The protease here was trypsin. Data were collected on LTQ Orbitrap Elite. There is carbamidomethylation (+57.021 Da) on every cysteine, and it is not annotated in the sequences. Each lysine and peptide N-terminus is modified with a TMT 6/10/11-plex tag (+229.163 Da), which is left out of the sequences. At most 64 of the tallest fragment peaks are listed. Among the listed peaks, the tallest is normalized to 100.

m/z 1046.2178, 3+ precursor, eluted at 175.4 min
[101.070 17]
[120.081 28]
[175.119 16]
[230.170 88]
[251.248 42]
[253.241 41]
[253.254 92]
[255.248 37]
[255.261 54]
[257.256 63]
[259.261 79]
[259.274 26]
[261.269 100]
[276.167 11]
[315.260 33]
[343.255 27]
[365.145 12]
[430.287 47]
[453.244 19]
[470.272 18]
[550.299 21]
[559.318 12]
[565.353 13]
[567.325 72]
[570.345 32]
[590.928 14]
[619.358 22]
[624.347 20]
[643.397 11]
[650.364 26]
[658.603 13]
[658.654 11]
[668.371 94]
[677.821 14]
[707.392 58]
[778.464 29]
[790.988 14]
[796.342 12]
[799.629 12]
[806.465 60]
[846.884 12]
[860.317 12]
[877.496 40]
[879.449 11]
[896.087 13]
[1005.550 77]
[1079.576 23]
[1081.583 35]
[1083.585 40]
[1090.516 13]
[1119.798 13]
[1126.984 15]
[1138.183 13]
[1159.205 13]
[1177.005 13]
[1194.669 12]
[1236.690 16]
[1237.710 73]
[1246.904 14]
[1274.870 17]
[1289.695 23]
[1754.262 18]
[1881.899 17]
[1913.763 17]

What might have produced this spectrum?
LSYGGVAQFLNEFEDPKDTPPPTR (prob. 0.99)

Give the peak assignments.
y1 175.12
y2 276.17
y4 470.27
y5 567.33
y6 668.37
y9 1237.71
y9^2 619.36
y13^2 879.45
b1 343.26
b2 430.29
b4 650.36
b5 707.39
b6 806.47
b7 877.50
b8 1005.55
y4-NH3 453.24
y5-NH3 550.30
a1 315.26
a3 565.35
a6 778.46
internal SYGG 365.15
internal DPK 570.35
immonium Q 101.07
immonium F 120.08
cleaved tag 230.17

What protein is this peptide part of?
U1 small nuclear ribonucleoprotein 70 kDa (MGAL_10B040746, A0A8B6CQK7), residues 35 to 58.

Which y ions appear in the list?
y1, y2, y4, y5, y6, y9 and y13.